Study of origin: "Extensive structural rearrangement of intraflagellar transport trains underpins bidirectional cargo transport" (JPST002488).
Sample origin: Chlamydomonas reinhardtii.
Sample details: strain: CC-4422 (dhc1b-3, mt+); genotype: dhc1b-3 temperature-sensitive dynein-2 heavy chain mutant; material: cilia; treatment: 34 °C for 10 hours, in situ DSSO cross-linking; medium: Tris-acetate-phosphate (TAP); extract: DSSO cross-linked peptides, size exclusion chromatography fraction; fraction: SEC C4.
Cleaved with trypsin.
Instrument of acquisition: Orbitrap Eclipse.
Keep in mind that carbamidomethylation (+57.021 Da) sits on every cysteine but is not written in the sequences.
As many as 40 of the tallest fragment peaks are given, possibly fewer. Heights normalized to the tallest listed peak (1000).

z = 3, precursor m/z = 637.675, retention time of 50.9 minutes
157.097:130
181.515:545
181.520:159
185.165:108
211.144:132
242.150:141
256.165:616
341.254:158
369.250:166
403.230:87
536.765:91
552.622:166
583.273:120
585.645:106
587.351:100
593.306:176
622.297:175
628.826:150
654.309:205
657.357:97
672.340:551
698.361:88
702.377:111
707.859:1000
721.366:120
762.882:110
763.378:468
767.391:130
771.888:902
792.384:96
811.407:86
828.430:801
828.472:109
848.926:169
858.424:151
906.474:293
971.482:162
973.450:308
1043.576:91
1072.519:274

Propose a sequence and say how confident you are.
VGVLQASALVDHVCSVTR
Conf.: very high

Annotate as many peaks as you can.
b2 = 157.10; LQ internal = 242.15; b3 = 256.17; a4 = 341.25; b4 = 369.25; y9^2 = 536.77; y15^3 = 552.62; y16^3 = 585.65; y10^2 = 593.31; y5 = 622.30; y11^2 = 628.83; y12^2 = 672.34; y13^2 = 707.86; y6 = 721.37; y14-H2O^2 = 762.88; y14-NH3^2 = 763.38; y14^2 = 771.89; y15^2 = 828.43; y7 = 858.42; y17^2 = 906.47; y8 = 973.45; y9 = 1072.52